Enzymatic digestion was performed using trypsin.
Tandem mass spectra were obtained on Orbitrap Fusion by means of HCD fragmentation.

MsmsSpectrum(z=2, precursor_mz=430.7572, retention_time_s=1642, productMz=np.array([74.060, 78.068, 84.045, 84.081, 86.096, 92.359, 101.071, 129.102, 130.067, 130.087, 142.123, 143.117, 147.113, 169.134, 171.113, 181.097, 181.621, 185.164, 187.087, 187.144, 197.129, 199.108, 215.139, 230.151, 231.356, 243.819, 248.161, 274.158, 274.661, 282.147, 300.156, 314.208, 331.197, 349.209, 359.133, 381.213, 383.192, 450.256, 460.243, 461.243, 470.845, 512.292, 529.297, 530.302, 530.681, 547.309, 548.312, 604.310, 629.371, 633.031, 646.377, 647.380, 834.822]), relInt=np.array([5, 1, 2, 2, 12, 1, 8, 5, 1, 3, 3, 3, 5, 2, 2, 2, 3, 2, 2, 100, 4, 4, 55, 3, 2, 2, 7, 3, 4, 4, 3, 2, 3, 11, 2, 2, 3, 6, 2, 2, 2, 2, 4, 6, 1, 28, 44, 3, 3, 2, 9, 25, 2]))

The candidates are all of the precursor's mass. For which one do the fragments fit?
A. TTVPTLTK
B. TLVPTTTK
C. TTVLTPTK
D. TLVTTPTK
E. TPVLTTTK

TLVPTTTK, option B. Matched b and y ion counts: 2 for A, 9 for B, 2 for C, 7 for D and 5 for E.

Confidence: 99%
Ion assignments:
a1	74.060
immonium K-NH3	84.081
immonium L/I	86.096
y1-H2O	129.102
y1-NH3	130.087
y1	147.113
int. PT-CO	171.113
int. PT-H2O	181.097
a2	187.144
b2-H2O	197.129
int. PT	199.108
b2	215.139
y2-H2O	230.151
y2	248.161
y5²⁺	274.158
int. PTT-H2O	282.147
int. PTT	300.156
b3	314.208
y3-H2O	331.197
y3	349.209
y4	450.256
y5-H2O	529.297
y5	547.309
y6	646.377